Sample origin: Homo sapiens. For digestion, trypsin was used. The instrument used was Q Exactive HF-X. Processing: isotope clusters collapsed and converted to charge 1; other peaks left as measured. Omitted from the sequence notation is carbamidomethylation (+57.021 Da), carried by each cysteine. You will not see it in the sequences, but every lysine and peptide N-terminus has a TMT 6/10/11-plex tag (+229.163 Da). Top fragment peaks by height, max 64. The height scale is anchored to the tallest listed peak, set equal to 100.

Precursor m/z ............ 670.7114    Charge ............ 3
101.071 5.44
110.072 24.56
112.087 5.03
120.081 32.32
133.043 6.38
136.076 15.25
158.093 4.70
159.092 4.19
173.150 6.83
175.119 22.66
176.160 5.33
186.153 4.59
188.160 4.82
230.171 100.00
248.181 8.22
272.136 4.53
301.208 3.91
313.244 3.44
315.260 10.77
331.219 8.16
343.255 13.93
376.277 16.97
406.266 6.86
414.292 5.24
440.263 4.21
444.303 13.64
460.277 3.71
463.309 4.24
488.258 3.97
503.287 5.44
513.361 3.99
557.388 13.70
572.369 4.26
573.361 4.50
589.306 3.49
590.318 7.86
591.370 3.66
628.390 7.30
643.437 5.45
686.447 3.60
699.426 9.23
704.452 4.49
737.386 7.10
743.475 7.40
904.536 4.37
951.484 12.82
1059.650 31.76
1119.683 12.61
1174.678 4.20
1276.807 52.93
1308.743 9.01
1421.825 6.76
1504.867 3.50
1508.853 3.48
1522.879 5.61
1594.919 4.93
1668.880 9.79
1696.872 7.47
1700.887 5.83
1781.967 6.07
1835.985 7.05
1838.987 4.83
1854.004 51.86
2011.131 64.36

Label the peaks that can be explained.
175.119 is y_1 +R, 488.258 is y_4 +AQN, 589.306 is y_5 +T, 1059.650 is y_7 +KL, 1174.678 is y_8 +D, 343.255 is b_1 +L, 503.287 is b_2 +C, 590.318 is b_3 +S, 737.386 is b_4 +F, 951.484 is b_6 +VD, 1308.743 is b_7 +K, 1421.825 is b_8 +L, 1522.879 is b_9 +T, 158.093 is y_1-NH3, 272.136 is y_2-NH3, 1504.867 is b_9-H2O, 315.260 is a_1, 643.437 is int. KLTA, 101.071 is immonium Q, 112.087 is immonium R-NH3, 120.081 is immonium F, 133.043 is immonium C(cam), 230.171 is intact tag

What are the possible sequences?
LCSFVDKLTAQNR (confidence 99%)

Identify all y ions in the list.
y1, y4, y5, y7 and y8.

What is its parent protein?
Serine/threonine-protein kinase MRCK beta (CDC42BPB, Q9Y5S2), residues 783 to 795.

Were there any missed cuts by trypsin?
Missed after K7; count 1.